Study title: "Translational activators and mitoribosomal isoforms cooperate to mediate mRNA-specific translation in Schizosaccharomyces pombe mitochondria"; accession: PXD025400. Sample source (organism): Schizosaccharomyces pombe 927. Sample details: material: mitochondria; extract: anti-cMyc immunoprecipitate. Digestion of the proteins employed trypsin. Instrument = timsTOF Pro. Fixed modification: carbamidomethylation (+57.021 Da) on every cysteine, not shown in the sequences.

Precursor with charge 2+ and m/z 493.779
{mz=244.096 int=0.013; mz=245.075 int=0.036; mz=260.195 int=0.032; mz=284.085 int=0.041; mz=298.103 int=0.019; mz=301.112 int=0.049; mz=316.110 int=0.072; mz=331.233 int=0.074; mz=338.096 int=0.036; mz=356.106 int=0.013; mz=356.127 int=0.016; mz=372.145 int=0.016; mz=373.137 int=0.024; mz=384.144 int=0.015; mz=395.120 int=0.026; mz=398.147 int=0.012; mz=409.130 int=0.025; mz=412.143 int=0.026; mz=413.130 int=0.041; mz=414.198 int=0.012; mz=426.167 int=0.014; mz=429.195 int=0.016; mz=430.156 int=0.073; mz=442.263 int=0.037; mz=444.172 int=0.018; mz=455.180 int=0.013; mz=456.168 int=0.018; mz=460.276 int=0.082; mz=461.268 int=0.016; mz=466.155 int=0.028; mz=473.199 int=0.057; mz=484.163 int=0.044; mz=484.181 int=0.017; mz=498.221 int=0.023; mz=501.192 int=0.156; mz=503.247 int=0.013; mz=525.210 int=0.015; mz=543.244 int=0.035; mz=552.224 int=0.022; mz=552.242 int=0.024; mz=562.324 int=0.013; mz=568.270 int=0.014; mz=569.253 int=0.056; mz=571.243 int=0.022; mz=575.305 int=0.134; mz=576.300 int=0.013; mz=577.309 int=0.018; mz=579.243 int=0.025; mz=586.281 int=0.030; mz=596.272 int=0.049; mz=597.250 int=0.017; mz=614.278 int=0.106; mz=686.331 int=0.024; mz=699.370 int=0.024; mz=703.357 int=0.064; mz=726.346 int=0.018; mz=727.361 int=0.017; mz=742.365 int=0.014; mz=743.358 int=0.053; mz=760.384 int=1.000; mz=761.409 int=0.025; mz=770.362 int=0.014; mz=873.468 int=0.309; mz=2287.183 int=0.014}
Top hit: IIGQDEALK
ID confidence: confident, 99%
Elemental formula: C43H75N11O15
Monoisotopic mass: 985.5444 Da
Share of listed intensity explained: 62%
Bonds covered: 7 of 8
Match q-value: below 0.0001
Species: Schizosaccharomyces pombe
Observed mass: 985.543 Da
Labelled peaks: 260.195 -> y2, 331.233 -> y3, 460.276 -> y4, 575.305 -> y5, 703.357 -> y6, 760.384 -> y7, 873.468 -> y8, 727.361 -> b7, 442.263 -> y4-H2O, 686.331 -> y6-NH3, 742.365 -> y7-H2O, 743.358 -> y7-NH3, 699.370 -> a7, 245.075 -> internal DE, 301.112 -> internal GQD, 373.137 -> internal QDE, 414.198 -> internal IGQD, 429.195 -> internal DEAL, 430.156 -> internal GQDE, 444.172 -> internal QDEA